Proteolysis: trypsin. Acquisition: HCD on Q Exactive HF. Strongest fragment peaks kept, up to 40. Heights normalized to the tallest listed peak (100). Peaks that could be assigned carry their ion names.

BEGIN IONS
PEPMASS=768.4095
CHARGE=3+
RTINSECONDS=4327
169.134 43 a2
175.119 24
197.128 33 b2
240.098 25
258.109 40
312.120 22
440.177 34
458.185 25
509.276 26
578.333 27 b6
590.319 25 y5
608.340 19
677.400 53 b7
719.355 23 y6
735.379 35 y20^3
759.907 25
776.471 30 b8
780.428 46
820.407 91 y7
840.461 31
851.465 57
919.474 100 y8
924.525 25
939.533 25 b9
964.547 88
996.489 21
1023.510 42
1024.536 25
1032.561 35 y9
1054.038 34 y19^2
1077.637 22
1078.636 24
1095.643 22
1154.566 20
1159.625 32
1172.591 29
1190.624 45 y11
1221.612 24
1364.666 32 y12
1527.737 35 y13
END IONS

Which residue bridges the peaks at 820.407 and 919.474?
The interval measures 99.067 and matches valine (V), residue mass 99.068.

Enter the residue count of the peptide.
The peptide is 21 residues long.

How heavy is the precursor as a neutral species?
Mass (neutral) 2302.207 Da, computed as (m/z − 1.00728) × 3.

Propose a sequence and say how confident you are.
VPPNGLVVYC[+71.0371]GTIVTEEGKEK
Posterior probability: 90%